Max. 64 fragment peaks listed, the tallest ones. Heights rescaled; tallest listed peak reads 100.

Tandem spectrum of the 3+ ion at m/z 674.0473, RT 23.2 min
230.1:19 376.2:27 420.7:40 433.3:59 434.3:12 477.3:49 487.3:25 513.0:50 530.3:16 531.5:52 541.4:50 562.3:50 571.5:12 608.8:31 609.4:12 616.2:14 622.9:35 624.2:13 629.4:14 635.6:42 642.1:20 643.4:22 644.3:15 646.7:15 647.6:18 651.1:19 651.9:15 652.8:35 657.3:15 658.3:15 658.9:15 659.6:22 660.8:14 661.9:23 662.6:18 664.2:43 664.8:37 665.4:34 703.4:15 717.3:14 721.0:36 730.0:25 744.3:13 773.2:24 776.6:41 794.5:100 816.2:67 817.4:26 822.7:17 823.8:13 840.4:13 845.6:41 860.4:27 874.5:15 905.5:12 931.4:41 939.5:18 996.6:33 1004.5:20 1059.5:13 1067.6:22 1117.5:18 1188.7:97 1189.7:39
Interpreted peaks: 376.2: y1 | 433.3: y2 | 562.3: y3 | 776.6: y5 | 939.5: y6 | 996.6: y7 | 1067.6: y8 | 659.6: y10²⁺ | 616.2: b4 | 703.4: b5 | 840.4: b6 | 420.7: b6²⁺ | 477.3: b7²⁺ | 513.0: b8²⁺ | 541.4: b9²⁺ | 622.9: b10²⁺ | 730.0: b12²⁺ | 794.5: b13²⁺ | 657.3: y4-H2O | 721.0: b12-H2O²⁺ | 487.3: a3 | 434.3: y2 isotope
Candidates, best first:
* (+229.16)-DIGTSHIAGYTLEGK(+229.16)	99%
PTMs: a TMT 6/10/11-plex tag on the N-terminus and a TMT 6/10/11-plex tag on K15
Mass error: +7.8 ppm
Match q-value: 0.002
Protein match: Erythronate-4-phosphate dehydrogenase (pdxB, P05459)
Precursor neutral mass: 2019.120 Da
Termini: one end was not made by the enzyme

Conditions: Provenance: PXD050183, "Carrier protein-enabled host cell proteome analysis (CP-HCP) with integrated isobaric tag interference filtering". Organism: Escherichia coli. Sample details: strain: DH5-alpha; material: cell lysate digest; medium: LB broth. Proteins were cut into peptides with trypsin. Data were collected with CID fragmentation on Orbitrap Fusion. Low-resolution MS/MS; allow 0.5 m/z on fragment masses.